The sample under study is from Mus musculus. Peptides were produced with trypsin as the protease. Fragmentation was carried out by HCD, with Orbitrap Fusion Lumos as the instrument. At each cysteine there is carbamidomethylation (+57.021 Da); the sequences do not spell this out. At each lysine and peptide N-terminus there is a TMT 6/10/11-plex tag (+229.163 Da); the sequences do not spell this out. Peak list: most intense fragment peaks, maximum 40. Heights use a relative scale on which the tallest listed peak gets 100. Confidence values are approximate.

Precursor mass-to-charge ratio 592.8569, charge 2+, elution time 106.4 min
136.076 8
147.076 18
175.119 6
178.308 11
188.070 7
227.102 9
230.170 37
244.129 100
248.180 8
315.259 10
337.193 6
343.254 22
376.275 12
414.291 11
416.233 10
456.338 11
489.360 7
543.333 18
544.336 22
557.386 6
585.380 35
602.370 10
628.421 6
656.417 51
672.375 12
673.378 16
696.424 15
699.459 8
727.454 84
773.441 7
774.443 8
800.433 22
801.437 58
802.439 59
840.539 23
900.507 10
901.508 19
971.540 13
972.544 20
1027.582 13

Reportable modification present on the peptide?
No, none.

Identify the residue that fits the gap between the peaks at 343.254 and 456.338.
The gap amounts to 113.084; the matching residue is leucine or isoleucine (L/I) at residue mass 113.084.

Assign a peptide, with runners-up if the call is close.
LLEAAITPQ
Estimated confidence: 99%

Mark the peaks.
y1 at 147.076, y2 at 244.129, b1 at 343.254, b2 at 456.338, b3 at 585.380, b4 at 656.417, b5 at 727.454, b6 at 840.539, y2-NH3 at 227.102, a1 at 315.259, a3 at 557.386, a4 at 628.421, a5 at 699.459, cleaved tag at 230.170

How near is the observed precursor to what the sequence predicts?
Compared with the calculated m/z (592.8580), the error amounts to -1.9 ppm.

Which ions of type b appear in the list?
b1, b2, b3, b4, b5 and b6.